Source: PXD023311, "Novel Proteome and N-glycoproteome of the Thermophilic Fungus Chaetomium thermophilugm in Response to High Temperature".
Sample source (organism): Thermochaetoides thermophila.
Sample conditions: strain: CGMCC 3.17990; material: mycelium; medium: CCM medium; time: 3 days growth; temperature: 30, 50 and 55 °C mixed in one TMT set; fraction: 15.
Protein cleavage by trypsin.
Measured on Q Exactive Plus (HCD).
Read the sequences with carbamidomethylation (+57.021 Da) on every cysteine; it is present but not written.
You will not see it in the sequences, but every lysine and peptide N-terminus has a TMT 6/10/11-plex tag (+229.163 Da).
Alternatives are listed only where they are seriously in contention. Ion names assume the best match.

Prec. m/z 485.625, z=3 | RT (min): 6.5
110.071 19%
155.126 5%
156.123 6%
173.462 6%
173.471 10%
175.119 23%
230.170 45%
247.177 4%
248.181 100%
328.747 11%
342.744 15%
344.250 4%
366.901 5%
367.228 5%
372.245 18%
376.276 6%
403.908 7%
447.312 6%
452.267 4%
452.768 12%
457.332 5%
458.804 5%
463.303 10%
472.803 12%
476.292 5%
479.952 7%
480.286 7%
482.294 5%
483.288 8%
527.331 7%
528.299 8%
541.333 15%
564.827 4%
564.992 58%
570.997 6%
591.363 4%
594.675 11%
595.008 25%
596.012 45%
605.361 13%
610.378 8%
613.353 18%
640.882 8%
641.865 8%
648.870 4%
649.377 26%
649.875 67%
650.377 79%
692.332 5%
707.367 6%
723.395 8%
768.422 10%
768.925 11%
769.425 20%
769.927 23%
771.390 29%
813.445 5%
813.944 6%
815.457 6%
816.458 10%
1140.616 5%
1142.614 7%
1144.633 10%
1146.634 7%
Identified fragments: 110.071 (imm(H)), 175.119 (y_1+), 230.170 (tag ion), 342.744 (b_2++), 472.803 (b_4++), 479.952 (prec-NH3+++), 480.286 (prec-NH3+++ M+1), 541.333 (b_5++), 564.827 (y_7++), 605.361 (b_6++), 640.882 (b_7++), 771.390 (y_6+)
Best match: PKPYHQAR, probability 0.99
PTMs: only the fixed ones
Elemental formula: C61[13C]8H109N17[15N]2O15
Matched intensity: 21%
Cleavages seen: 6 of 7
Protein match: Small ribosomal subunit protein uS4m (CTHT_0032490, G0S573)
Residues: 191-198
Protein's organism: Chaetomium thermophilum
Neutral mass: 1453.853 Da